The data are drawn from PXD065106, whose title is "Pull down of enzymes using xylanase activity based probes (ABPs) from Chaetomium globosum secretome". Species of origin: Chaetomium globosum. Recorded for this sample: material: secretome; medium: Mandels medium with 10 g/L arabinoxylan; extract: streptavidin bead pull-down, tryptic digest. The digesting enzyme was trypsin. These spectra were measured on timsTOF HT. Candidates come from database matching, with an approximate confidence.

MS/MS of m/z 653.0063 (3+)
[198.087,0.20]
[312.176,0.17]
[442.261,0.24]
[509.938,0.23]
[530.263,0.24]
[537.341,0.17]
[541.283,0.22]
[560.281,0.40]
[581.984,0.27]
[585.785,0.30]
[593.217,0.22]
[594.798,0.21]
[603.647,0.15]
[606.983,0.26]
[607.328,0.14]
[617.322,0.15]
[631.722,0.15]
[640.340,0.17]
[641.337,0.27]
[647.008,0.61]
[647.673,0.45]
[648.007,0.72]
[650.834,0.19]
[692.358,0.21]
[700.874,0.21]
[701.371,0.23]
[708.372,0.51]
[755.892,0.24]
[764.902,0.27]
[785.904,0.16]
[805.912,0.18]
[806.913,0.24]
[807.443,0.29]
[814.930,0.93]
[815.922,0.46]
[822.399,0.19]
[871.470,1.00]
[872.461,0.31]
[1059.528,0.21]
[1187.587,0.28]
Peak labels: 607.328: y5; 708.372: y6; 807.443: y7; 1059.528: y9; 530.263: y9 2+; 1187.587: y10; 650.834: y11 2+; 814.930: y14 2+; 871.470: y15 2+; 585.785: y10-NH3 2+; 755.892: y13-NH3 2+; 805.912: y14-H2O 2+; 198.087: b2-H2O; 640.340: b6-NH3; 647.008: precursor-H2O 3+
Peptide call: NTLTQVIQN[Deamidated]HVTTMVTR
Conf.: fairly high
Alternatives: none close
Theoretical neutral mass: 1956.0099 Da; Precursor error: -6.5 ppm; Matched intensity: 46%; Protein: Beta-xylanase (CHGG_00304, Q2HHK0); Protein positions: 176-192; Species: Chaetomium globosum; Observed mass: 1955.997 Da